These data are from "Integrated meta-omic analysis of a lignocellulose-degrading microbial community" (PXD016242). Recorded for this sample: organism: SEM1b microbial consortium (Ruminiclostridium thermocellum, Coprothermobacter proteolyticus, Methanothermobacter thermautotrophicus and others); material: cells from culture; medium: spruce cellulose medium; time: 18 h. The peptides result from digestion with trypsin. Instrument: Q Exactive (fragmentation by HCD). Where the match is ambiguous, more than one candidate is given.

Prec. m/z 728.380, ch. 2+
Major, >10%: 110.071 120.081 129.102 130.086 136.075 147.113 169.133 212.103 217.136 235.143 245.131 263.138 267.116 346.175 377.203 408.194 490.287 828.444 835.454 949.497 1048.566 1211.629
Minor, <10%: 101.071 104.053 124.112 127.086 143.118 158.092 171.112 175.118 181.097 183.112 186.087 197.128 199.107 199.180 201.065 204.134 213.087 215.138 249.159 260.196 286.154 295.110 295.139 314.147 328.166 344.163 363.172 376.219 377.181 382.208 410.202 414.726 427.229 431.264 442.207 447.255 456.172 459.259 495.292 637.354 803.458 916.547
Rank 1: LMYVNPTFITEK (0.99)
PTMs: none | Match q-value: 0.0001 | Source protein: 2-methylthioadenine synthetase (COPRO5265_0818, B5Y8R0) | Taxon: Coprothermobacter proteolyticus | Precursor neutral mass: 1454.745 Da
Peak assignments: imm(Y) = 136.075; a2 = 217.136; b2 = 245.131; y7 = 835.454; int YV-CO = 235.143; y8 = 949.497; y1-H2O = 129.102; y1 = 147.113; imm(F) = 120.081; b3 = 408.194; y3 = 377.203; y1-NH3 = 130.086; int YV = 263.138; int NP = 212.103; y9 = 1048.566; y10 = 1211.629; y4 = 490.287; int MY-CO = 267.116; int PTF = 346.175; int IT-H2O = 197.128; int YVN = 377.181; int MY = 295.110; int PT-CO = 171.112; y5 = 637.354; imm(M) = 104.053; int IT = 215.138; int PT = 199.107; int PT-H2O = 181.097; int PTF-H2O = 328.166; int PTFI = 459.259